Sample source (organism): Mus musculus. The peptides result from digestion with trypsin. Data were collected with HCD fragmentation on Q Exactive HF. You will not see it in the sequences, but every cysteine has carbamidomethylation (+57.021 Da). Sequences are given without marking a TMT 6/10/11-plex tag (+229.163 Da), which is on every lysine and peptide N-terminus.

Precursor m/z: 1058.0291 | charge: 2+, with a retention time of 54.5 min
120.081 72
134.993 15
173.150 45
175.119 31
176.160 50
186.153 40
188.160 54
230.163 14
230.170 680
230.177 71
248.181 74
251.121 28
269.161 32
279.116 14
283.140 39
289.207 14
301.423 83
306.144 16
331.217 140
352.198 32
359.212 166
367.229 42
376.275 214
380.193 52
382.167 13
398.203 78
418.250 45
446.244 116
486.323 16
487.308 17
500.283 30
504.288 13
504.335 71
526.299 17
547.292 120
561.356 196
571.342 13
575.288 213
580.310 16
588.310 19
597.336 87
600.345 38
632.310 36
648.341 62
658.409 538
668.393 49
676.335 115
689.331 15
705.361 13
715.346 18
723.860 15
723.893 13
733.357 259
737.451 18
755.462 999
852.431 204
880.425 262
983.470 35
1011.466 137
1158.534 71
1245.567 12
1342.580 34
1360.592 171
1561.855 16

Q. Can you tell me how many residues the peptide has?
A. 15 residues.

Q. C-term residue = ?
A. It is lysine (K).

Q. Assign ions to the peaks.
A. 376.275 = y1; 504.335 = y2; 561.356 = y3; 658.409 = y4; 755.462 = y5; 359.212 = b1; 446.244 = b2; 575.288 = b3; 676.335 = b4; 733.357 = b5; 880.425 = b6; 1011.466 = b7; 1158.534 = b8; 1245.567 = b9; 1360.592 = b10; 486.323 = y2-H2O; 487.308 = y2-NH3; 715.346 = b5-H2O; 1342.580 = b10-H2O; 331.217 = a1; 418.250 = a2; 547.292 = a3; 648.341 = a4; 705.361 = a5; 852.431 = a6; 983.470 = a7; 251.121 = internal FM-CO; 279.116 = internal FM; 283.140 = internal PGQ; 306.144 = internal TGF; 380.193 = internal PPGQ; 120.081 = immonium F; 230.170 = whole tag

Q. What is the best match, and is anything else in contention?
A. ESETGFMFSDPPGQK
Certainty: 99%
Lower-ranked matches: none

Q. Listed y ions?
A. y1, y2, y3, y4 and y5.

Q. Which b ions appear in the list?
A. b1, b2, b3, b4, b5, b6, b7, b8, b9 and b10.